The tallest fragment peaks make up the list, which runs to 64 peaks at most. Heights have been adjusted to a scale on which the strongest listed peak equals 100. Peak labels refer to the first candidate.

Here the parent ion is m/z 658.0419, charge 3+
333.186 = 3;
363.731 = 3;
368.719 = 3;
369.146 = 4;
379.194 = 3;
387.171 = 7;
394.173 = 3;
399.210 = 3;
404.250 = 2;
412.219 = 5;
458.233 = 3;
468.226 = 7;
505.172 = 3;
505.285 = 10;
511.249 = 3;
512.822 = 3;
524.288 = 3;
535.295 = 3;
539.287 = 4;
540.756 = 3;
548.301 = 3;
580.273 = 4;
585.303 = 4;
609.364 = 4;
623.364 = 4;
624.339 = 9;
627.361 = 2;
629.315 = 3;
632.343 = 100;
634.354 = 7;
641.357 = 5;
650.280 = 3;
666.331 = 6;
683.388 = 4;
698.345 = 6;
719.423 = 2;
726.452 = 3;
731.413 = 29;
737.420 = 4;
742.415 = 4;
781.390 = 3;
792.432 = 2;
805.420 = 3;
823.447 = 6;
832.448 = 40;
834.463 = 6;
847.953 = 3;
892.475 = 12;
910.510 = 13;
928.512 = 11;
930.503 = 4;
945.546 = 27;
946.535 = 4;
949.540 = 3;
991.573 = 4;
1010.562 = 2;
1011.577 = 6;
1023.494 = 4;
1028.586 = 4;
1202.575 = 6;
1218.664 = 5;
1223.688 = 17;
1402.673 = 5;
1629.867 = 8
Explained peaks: int. PMAS (387.171); y4 (404.250); y5 (535.295); b6-NH3 (624.339); y6 (632.343); b6 (641.357); y7 (731.413); b7-NH3 (737.420); y8 (832.448); b9-H2O (910.510); b9 (928.512); y9 (945.546); b10-NH3 (1010.562); y12 (1218.664); b12-H2O (1223.688); y16-NH3 (1629.867)
Proposed sequence: VILNNSLSSVITVPMASVK
Estimated confidence: 99%
Competing matches: n/a
PTMs: none | Chemical formula: C87H154N22O27S | Matched intensity: 59% | Protein: Membrane fusion protein, multidrug efflux system (SAMN05444388_104358, A0A1M5MYU6) | Protein positions: 291-309 | Organism: Flavobacterium johnsoniae | Measured neutral mass: 1971.104 Da | Residues the ladder does not order: V1-S6, A16-K19

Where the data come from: The sample under study is from Flavobacterium johnsoniae. Proteins were digested with trypsin. Measured on timsTOF Pro.